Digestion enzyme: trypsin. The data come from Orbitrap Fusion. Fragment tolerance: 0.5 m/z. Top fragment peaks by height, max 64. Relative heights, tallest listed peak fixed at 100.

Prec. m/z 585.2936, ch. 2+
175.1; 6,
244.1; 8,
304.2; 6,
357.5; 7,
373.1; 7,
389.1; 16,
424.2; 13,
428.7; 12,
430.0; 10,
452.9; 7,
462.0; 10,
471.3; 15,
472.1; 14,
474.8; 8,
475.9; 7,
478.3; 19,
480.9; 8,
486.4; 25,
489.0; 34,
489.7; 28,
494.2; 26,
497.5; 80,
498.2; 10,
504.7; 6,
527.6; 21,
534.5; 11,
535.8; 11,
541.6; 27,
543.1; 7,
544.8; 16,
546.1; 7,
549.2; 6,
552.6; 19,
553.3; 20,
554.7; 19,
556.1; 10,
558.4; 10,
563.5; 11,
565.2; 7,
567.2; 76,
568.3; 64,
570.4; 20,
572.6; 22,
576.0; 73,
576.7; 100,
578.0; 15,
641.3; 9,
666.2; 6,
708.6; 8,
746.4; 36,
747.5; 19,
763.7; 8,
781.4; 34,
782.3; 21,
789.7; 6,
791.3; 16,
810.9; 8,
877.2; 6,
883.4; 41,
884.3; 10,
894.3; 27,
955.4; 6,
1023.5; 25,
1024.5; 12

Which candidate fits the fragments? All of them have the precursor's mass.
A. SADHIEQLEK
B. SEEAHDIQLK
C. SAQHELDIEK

It's C: SAQHELDIEK.

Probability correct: 99%
Ions assigned:
* 389.1 = y3
* 746.4 = y6
* 883.4 = y7
* 424.2 = b4
* 553.3 = b5
* 666.2 = b6
* 781.4 = b7
* 894.3 = b8
* 1023.5 = b9
* 497.5 = y8-H2O²⁺
* 576.7 = parent-H2O²⁺
* 747.5 = y6 M+1
* 782.3 = b7 M+1
* 884.3 = y7 M+1
* 1024.5 = b9 M+1